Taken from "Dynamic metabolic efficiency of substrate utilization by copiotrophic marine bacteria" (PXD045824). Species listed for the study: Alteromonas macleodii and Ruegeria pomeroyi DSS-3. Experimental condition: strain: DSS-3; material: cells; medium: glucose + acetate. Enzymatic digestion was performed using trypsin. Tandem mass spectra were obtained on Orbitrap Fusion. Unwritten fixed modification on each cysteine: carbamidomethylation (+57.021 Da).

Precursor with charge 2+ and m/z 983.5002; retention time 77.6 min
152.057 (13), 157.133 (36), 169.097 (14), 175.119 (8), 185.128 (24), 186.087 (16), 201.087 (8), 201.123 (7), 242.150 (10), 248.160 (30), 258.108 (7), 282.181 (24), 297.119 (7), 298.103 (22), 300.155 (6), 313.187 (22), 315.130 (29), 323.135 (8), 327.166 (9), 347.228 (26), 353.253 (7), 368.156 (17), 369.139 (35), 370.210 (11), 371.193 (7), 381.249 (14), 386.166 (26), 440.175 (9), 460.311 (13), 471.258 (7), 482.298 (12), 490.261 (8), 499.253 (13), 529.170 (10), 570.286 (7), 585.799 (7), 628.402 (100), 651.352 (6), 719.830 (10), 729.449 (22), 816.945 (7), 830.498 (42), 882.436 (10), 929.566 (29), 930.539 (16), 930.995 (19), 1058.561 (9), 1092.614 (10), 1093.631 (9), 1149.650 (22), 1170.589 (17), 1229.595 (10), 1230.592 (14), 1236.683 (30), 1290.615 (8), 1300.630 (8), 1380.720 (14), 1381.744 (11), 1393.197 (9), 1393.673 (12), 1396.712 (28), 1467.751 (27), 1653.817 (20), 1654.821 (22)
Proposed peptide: AIQGEACSGYVTTPALVTK
Posterior probability: 99%
Mods: only the fixed ones
Elemental formula: C85H140N22O29S
Error: -1.0 ppm
Explained intensity: 67%
Bond coverage: 14 of 18
Protein match: Ribose ABC transporter, periplasmic ribose-binding protein (SPOA0256, Q5LKX3)
Residues whose order the peaks leave open: A1-I2, G9-Y10, P14-A15, T18-K19
Ion assignments:
628.402	y6
830.498	y8
157.133	a2
1236.683	y12
248.160	y2
315.130	int. QGE
929.566	y9
1396.712	y13
1467.751	y14
386.166	int. QGEA
347.228	y3
282.181	int. PAL
185.128	b2
313.187	b3
729.449	y7
1654.821	y16 isotope
1149.650	y11
1653.817	y16
186.087	int. QG
381.249	int. PALV
169.097	int. PA
460.311	y4
499.253	b5
482.298	int. PALVT
370.210	b4
882.436	y17-H2O++
201.087	int. EA
258.108	int. GEA
471.258	a5
371.193	int. TTPA
201.123	int. VT
570.286	b6
297.119	int. QGE-H2O
300.155	int. TTP
Probable second peptide in the scan: AAVDSGYAPNDWQVGQTGK/2 at m/z 982.46, with b3 242.150, y5 490.261, y11 1229.595, y12 1300.630